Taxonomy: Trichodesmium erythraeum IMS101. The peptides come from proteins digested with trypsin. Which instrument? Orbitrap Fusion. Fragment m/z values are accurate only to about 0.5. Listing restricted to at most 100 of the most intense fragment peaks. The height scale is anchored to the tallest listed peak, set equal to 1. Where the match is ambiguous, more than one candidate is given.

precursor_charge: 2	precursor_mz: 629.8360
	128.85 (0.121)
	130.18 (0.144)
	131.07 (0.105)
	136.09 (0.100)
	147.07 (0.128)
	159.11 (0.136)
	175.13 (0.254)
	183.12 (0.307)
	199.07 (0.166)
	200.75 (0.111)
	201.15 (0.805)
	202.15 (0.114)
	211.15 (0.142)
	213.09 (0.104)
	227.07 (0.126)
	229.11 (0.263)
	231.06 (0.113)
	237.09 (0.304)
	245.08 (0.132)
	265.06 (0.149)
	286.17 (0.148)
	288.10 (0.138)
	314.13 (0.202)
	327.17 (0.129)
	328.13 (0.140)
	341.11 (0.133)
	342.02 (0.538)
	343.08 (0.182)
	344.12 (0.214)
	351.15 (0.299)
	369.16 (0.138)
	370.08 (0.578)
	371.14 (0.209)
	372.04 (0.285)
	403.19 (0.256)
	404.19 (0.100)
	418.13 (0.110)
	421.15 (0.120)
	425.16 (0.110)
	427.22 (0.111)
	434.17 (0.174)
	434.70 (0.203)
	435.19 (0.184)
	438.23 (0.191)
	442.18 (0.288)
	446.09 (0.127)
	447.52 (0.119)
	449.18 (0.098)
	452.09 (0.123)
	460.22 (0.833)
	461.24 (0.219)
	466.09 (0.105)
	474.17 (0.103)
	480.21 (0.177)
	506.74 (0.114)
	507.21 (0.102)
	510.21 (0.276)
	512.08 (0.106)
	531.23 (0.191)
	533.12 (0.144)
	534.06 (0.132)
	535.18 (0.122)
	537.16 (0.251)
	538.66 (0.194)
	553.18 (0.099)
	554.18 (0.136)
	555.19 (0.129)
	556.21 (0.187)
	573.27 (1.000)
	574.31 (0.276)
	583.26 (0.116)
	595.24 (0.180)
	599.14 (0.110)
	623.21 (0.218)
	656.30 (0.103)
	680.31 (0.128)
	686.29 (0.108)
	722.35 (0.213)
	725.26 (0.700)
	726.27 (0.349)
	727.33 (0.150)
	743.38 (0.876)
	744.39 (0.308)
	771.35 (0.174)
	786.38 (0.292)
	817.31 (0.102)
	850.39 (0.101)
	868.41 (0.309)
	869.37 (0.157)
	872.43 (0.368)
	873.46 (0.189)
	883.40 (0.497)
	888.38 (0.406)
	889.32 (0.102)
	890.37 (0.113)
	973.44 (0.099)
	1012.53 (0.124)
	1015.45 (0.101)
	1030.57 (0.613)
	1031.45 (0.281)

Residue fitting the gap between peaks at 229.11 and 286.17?
A gap of 57.06 fits glycine (G), residue mass 57.02.

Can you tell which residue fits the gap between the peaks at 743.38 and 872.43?
The spacing comes out at 129.05. That corresponds to glutamate (E), residue mass 129.04.

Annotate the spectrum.
y6: 573.27
y8: 743.38
y5: 460.22
a2: 201.15
y11: 1030.57
y9: 872.43
y8 M+1: 744.39
y5-H2O: 442.18
y11 M+1: 1031.45
y6 M+1: 574.31
b2: 229.11
y4: 403.19
y5 M+1: 461.24
y9 M+1: 873.46
b3: 286.17
b2-H2O: 211.15
y3-H2O: 328.13
b4-H2O: 369.16
y1: 147.07
y11-H2O: 1012.53
b7 or y7: 686.29
y10: 973.44

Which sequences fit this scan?
EVGTEGILGGQAK (prob. 99%)

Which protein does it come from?
Methyl-accepting chemotaxis sensory transducer (Tery_4229, Q10WZ4), residues 296 to 308.